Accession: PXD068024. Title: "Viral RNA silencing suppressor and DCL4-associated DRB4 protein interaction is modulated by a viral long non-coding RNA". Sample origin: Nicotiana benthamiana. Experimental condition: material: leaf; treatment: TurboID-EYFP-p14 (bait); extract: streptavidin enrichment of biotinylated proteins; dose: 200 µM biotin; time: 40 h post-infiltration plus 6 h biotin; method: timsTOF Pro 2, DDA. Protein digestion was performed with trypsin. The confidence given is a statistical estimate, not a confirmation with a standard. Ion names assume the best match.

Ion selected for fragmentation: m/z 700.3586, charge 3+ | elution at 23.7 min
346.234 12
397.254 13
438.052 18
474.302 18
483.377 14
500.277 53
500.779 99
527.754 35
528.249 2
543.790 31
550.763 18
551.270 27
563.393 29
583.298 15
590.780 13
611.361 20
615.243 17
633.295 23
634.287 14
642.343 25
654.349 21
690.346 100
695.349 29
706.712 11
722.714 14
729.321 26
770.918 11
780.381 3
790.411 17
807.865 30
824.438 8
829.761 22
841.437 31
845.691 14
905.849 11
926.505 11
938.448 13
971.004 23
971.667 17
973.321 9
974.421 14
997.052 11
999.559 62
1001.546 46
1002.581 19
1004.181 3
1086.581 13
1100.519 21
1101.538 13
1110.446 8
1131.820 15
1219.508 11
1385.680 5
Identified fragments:
- 690.346: y6
- 999.559: y9 +PLV
- 500.277: y9²⁺
- 1086.581: y10 +S
- 543.790: y10²⁺
- 971.004: y19²⁺
- 841.437: b9
- 1100.519: b12 +DGS
- 550.763: b12²⁺
- 938.448: b10-H2O
- 590.780: b13-NH3²⁺
Suggested sequence: SAGSKPLEADGSPLVDTEGLR
Est. probability: 90%
Alternatives: none
Modified residues: none
Formula: C88H147N25O34
Calculated monoisotopic mass: 2098.0542 Da
Share of listed intensity explained: 33%
Observed mass: 2098.054 Da